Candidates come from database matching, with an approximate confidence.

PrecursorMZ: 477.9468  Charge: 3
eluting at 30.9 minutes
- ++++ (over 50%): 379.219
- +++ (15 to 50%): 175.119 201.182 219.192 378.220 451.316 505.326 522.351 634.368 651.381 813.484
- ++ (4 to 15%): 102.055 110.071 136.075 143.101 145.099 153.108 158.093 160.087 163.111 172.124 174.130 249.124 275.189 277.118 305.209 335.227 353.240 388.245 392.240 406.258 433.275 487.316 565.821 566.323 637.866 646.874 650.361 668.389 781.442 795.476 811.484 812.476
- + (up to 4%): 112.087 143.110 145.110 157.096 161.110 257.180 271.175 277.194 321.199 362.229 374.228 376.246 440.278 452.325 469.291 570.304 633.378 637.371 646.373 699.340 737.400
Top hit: [iTRAQ8plex]-TVEFEAK[iTRAQ8plex]
Certainty: 0.99
Mods: an iTRAQ 8-plex tag on the N-terminus and an iTRAQ 8-plex tag on K7
Elemental formula: C51[13C]14H106N14[15N]2O19
Intensity explained: 20%
Backbone bonds with an ion: 6 of 6
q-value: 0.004
Neutral mass: 1430.819 Da
Residues the ladder does not order: none
Ion assignments: 634.368 (b3) | 451.316 (y1) | 522.351 (y2) | 505.326 (b2) | 102.055 (E immonium) | 406.258 (b1) | 781.442 (b4) | 305.209 (whole tag) | 487.316 (b2-H2O) | 633.378 (y3-H2O)

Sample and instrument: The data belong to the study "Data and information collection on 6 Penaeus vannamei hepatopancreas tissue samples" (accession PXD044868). The biological source of the sample is Penaeus vannamei. Sample details: material: hepatopancreas; treatment: white spot syndrome virus infection; time: 12 h post infection. Peptides were produced with trypsin as the protease. The experiment used Q Exactive HF as its mass spectrometer.